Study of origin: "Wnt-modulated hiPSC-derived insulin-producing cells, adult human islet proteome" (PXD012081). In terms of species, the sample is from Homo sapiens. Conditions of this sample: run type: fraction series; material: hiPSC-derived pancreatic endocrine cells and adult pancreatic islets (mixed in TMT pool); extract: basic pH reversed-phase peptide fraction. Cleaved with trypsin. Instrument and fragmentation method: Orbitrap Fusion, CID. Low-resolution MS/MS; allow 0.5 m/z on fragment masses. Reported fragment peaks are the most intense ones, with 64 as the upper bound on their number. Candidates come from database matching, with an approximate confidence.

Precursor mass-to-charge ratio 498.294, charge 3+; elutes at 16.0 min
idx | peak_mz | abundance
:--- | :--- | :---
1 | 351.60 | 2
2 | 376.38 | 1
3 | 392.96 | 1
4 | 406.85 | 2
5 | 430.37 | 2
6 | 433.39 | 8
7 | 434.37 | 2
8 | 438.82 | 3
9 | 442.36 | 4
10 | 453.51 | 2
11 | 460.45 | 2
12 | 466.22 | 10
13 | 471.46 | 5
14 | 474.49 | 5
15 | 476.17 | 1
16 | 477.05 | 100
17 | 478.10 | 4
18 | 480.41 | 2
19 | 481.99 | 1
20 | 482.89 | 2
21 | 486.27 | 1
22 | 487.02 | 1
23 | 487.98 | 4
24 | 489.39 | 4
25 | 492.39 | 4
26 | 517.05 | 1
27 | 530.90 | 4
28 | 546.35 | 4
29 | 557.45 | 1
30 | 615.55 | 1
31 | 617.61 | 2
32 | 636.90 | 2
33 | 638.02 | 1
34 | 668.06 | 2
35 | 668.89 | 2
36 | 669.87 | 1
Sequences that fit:
#1 [TMT6plex]-RAASNM[Oxidation]ALGK[TMT6plex] (confidence 99%)
Calculated monoisotopic mass: 1491.8597 Da; Matched intensity: 17%; Backbone bonds with an ion: 3 of 9; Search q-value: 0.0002; Source protein: Serine/threonine-protein phosphatase 5 (PPP5C, P53041); Protein positions: 102-111; Observed mass: 1491.860 Da
Peak labels:
y_2 433.39
y_2 isotope 434.37
b_6^2+ 438.82
b_7-17^2+ 466.22
b_8^2+ 530.90
y_3 546.35
y_4 617.61